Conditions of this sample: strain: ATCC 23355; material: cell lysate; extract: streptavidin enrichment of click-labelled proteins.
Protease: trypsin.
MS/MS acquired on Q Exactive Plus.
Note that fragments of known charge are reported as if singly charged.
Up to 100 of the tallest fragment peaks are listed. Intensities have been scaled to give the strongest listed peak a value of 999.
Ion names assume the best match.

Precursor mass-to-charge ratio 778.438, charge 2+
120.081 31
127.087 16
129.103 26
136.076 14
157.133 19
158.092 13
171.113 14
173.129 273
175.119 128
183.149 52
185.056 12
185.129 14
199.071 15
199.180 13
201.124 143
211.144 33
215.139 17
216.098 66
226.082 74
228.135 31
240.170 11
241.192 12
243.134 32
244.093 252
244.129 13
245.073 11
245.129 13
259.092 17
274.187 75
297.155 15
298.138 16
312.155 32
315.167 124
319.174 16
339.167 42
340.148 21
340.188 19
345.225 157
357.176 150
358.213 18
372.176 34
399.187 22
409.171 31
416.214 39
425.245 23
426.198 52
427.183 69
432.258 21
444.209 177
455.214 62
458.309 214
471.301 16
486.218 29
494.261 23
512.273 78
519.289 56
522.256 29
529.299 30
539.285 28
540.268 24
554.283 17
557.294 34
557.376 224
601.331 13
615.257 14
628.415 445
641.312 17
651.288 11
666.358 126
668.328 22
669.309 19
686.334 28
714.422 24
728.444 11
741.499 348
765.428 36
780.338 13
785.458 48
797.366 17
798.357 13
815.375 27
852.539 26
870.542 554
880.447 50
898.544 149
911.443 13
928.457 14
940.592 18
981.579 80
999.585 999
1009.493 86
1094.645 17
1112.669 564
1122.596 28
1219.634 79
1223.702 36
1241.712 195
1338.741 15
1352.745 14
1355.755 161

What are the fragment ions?
175.119: y1 | 274.187: y2 | 345.225: y3 | 458.309: y4 | 557.376: y5 | 628.415: y6 | 741.499: y7 | 870.542: y8 | 999.585: y9 | 1112.669: y10 | 1241.712: y11 | 1355.755: y12 | 201.124: b2 | 315.167: b3 | 444.209: b4 | 557.294: b5 | 686.334: b6 | 815.375: b7 | 928.457: b8 | 158.092: y1-NH3 | 852.539: y8-H2O | 981.579: y9-H2O | 1223.702: y11-H2O | 297.155: b3-H2O | 298.138: b3-NH3 | 426.198: b4-H2O | 427.183: b4-NH3 | 539.285: b5-H2O | 540.268: b5-NH3 | 668.328: b6-H2O | 669.309: b6-NH3 | 797.366: b7-H2O | 798.357: b7-NH3 | 911.443: b8-NH3 | 173.129: a2 | 416.214: a4 | 529.299: a5 | 157.133: LA-CO internal | 171.113: AV internal | 185.129: LA internal | 215.139: EL-CO internal | 216.098: NE-CO internal | 226.082: NE-H2O internal | 228.135: LN internal | 243.134: EL internal | 244.093: NE internal | 259.092: EE internal | 339.167: LNE-H2O internal | 357.176: LNE internal | 372.176: ELE internal | 486.218: NELE internal

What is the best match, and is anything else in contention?
SLNELEELAVLAVR (almost certain, 99%)

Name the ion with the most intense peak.
Ion y9 is the peak at m/z 999.585: the last 9 residues (EELAVLAVR), charge 1+.

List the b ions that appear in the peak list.
b2, b3, b4, b5, b6, b7 and b8.

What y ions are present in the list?
y1, y2, y3, y4, y5, y6, y7, y8, y9, y10, y11 and y12.

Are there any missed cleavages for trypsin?
The peptide contains none.